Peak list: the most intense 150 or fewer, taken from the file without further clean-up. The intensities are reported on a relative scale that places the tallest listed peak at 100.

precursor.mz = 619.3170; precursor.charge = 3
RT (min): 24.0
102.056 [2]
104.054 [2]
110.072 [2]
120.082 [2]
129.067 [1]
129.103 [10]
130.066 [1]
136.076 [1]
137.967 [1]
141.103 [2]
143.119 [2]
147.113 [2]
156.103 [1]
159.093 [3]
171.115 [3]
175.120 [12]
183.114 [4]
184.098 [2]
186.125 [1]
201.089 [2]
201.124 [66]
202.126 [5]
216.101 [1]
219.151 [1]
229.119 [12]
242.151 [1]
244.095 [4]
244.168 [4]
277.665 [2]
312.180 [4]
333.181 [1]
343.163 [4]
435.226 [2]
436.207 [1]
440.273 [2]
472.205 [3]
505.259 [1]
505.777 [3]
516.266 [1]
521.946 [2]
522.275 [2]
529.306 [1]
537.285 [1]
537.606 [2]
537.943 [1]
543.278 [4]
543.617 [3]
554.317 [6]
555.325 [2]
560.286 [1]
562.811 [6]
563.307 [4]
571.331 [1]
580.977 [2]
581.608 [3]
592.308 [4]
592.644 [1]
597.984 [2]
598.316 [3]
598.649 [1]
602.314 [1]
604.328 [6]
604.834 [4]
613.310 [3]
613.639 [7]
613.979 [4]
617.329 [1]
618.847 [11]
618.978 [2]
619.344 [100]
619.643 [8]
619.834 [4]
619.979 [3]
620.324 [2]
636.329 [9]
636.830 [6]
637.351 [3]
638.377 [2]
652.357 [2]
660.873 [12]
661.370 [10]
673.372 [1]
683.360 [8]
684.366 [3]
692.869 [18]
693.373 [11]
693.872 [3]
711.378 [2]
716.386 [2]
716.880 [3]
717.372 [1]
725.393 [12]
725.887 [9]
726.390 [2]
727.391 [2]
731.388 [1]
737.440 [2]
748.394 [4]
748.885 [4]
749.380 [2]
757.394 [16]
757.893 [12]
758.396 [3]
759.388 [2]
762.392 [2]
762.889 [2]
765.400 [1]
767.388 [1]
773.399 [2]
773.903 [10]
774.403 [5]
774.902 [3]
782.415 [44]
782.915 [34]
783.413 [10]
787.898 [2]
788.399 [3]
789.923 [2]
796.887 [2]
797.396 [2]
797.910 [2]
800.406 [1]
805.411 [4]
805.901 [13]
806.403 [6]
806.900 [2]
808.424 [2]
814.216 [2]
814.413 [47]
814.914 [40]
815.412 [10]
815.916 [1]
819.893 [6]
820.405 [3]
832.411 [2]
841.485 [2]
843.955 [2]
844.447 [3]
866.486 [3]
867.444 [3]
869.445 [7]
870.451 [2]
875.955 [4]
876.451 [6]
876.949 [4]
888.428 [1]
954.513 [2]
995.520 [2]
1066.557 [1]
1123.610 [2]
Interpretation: DLNELM[+15.9949]RVWENKHR - 0.99
Mods: oxidation on M6
Share of listed intensity explained: 64%
Backbone bonds with an ion: 12 of 13
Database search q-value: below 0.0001
Protein match: Adenylyl-sulfate reductase (DEACI_0465, A0A8S0XAH9)
Protein positions: 551-564
Protein's organism: Acididesulfobacillus acetoxydans
Neutral mass: 1854.929 Da
Order not fixed by the main ion series: D1-L2
Annotated peaks:
201.12	a2
814.41	y12++
782.42	y12-CH4SO++
814.91	y12++ iso1
782.92	y12-CH4SO++ iso1
692.87	y10++
757.39	y11++
805.90	y12-NH3++
725.39	y11-CH4SO++
175.12	y1
229.12	b2
660.87	y10-CH4SO++
757.89	y11++ iso1
693.37	y10++ iso1
783.41	y12-CH4SO++ iso2
815.41	y12++ iso2
661.37	y10-CH4SO++ iso1
636.33	y9++
725.89	y11-CH4SO++ iso1
683.36	y5
869.45	y6
613.64	p-NH3+++
562.81	y8++
554.32	y4
636.83	y9++ iso1
806.40	y12-NH3++ iso1
604.33	y9-CH4SO++
202.13	a2 iso1
604.83	y9-CH4SO++ iso1
543.28	y12+++
563.31	y8++ iso1
805.41	y12-H2O++
343.16	b3
748.89	y11-NH3++
613.98	p-NH3+++ iso1
748.39	y11-H2O++
244.10	int. NE
312.18	y2
758.40	y11++ iso2
613.31	p-H2O+++
598.32	p-CH4SO+++ iso1
684.37	y5 iso1
159.09	immonium W
472.21	b4
543.62	y12+++ iso1
693.87	y10++ iso2
806.90	y12-NH3++ iso2
870.45	y6 iso1
435.23	y6++
110.07	immonium H
440.27	y3
277.67	y4++
597.98	p-CH4SO+++
555.33	y4 iso1
726.39	y11-CH4SO++ iso2
832.41	b13-H2O++
104.05	immonium M
749.38	y11-NH3++ iso1
102.06	immonium E
888.43	b7
815.92	y12++ iso3
216.10	int. NE-CO
436.21	b7-NH3++
537.29	y4-NH3
598.65	p-CH4SO+++ iso2
333.18	y5-H2O++

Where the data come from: Species sampled: Acididesulfobacillus acetoxydans. Experimental condition: strain: DSM 29876; material: cells; medium: anoxic basal medium with glycerol and yeast extract; time: mid-exponential phase; treatment: sulfate as electron acceptor (20 mM sulfate). Protease for the digest: trypsin. Mass spectrometer: Orbitrap Exploris 480. Fragmentation method: HCD.